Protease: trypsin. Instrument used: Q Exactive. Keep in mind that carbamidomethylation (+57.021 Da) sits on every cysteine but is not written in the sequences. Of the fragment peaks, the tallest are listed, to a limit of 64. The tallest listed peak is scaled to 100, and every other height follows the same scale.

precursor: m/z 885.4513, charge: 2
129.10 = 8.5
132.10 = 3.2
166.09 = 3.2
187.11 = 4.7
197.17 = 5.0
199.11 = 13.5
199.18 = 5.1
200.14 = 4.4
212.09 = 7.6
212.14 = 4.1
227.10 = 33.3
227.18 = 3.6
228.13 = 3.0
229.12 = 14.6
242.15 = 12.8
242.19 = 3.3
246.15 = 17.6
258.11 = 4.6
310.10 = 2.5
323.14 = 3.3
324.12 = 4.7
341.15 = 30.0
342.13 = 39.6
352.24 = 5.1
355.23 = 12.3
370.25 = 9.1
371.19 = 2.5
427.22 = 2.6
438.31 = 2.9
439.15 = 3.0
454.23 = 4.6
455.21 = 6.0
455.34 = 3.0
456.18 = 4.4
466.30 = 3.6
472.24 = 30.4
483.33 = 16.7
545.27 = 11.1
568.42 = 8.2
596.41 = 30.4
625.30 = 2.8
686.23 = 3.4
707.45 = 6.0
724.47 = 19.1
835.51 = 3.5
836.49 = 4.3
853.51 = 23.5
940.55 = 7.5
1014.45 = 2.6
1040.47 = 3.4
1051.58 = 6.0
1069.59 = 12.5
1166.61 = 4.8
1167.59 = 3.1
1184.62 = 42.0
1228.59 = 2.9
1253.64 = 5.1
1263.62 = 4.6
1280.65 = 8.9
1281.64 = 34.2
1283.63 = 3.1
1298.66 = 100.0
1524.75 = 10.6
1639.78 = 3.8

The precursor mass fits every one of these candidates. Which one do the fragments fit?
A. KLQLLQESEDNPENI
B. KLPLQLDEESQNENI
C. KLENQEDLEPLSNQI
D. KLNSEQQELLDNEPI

Option A. b and y ions with a match: 14 for A, 4 for B, 2 for C and 4 for D.

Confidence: confident, 99%
Fragment ions: 132.10 -> y1, 199.11 -> int(PE-CO), 199.18 -> int(LL-CO), 227.10 -> int(PE), 227.18 -> int(LL), 228.13 -> y2-H2O, 229.12 -> y2-NH3, 242.15 -> int(LQ), 242.19 -> b2, 246.15 -> y2, 258.11 -> int(QE), 323.14 -> int(NPE-H2O), 341.15 -> int(NPE), 352.24 -> b3-H2O, 355.23 -> int(LQL), 370.25 -> b3, 371.19 -> int(LQE), 454.23 -> y4-H2O, 455.21 -> y4-NH3, 455.34 -> a4, 456.18 -> int(EDNP), 466.30 -> b4-NH3, 472.24 -> y4, 483.33 -> b4, 568.42 -> a5, 596.41 -> b5, 707.45 -> b6-NH3, 724.47 -> b6, 835.51 -> b7-H2O, 836.49 -> b7-NH3, 853.51 -> b7, 940.55 -> b8, 1051.58 -> b9-H2O, 1069.59 -> b9, 1166.61 -> b10-H2O, 1167.59 -> b10-NH3, 1184.62 -> b10, 1280.65 -> b11-H2O, 1281.64 -> b11-NH3, 1298.66 -> b11, 1524.75 -> b13